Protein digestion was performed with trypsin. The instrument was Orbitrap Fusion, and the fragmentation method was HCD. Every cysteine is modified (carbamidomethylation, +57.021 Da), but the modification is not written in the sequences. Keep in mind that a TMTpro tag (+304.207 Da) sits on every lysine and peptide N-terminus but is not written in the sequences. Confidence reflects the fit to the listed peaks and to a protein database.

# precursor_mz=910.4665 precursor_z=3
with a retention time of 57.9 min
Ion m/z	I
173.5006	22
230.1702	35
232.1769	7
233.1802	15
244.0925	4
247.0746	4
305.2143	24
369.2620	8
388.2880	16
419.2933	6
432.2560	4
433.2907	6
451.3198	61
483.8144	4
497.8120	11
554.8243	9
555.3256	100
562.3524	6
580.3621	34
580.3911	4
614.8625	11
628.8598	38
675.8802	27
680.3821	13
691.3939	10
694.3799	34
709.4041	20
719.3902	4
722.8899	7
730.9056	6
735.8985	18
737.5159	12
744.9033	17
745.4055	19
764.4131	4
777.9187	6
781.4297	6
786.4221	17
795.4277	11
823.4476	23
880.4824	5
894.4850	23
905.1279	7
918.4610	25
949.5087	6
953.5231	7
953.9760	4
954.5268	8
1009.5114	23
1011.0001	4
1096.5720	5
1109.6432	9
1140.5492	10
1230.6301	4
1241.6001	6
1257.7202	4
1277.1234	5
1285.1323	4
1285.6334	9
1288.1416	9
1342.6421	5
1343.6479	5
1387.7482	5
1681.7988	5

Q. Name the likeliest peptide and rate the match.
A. KQEDFMTTMDANEEK, 99%

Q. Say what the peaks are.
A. 244.0925 internal NE; 247.0746 internal MD; 305.2143 tag ion; 369.2620 b1^2; 433.2907 b2^2; 451.3198 y1; 497.8120 b3^2; 555.3256 b4^2; 562.3524 y2-H2O; 580.3621 y2; 628.8598 b5^2; 691.3939 y3-H2O; 694.3799 b6^2; 709.4041 y3; 735.8985 b7-H2O^2; 737.5159 b1; 744.9033 b7^2; 745.4055 b7^2 isotope; 786.4221 b8-H2O^2; 795.4277 b8^2; 823.4476 y4; 894.4850 y5; 918.4610 b10^2; 953.9760 b11^2; 1009.5114 y6; 1011.0001 b12^2; 1109.6432 b4; 1140.5492 y7; 1241.6001 y8; 1342.6421 y9; 1343.6479 y9 isotope; 1387.7482 b6

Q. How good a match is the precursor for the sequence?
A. Against the calculated m/z of 910.4696, the error is -3.4 ppm.

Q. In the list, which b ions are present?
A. b1, b2, b3, b4, b5, b6, b7, b8, b10, b11 and b12.